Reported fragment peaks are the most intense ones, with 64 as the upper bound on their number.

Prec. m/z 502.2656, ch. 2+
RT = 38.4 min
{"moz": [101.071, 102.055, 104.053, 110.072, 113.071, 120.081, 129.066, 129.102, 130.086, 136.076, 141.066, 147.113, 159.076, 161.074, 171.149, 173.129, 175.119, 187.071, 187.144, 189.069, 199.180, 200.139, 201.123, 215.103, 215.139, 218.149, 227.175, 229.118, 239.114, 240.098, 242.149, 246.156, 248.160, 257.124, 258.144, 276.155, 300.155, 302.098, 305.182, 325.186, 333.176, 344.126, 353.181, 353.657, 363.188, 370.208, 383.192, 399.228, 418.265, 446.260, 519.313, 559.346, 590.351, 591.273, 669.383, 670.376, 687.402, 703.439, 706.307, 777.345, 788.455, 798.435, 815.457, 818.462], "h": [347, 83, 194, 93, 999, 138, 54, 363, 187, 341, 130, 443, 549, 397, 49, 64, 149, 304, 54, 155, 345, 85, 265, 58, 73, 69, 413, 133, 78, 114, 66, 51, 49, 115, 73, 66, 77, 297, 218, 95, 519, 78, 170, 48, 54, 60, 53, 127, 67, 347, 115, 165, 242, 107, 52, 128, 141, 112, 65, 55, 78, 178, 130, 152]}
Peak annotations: y1 = 147.113; y2 = 276.155; y3 = 333.176; y4 = 446.260; y5 = 559.346; y6 = 687.402; y7 = 815.457; b2 = 189.069; y1-H2O = 129.102; y1-NH3 = 130.086; y2-H2O = 258.144; y6-NH3 = 670.376; y7-NH3 = 798.435; y7-H2O²⁺ = 399.228; a2 = 161.074; internal IGE = 300.155; internal QQI = 370.208; Imm-Q = 101.071; Imm-E = 102.055; Imm-M = 104.053
Putative IDs:
1) GMQQIIGEK (very high, 99%)
Modified residues: none
Formula: C42H74N12O14S
Precursor error: -0.2 ppm
Observed mass: 1002.517 Da
Stretches of unproven order: G1-M2

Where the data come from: Species of origin: Drosophila melanogaster. The digesting enzyme was trypsin. The peptide ions were fragmented by HCD; the mass spectrometer was Q Exactive.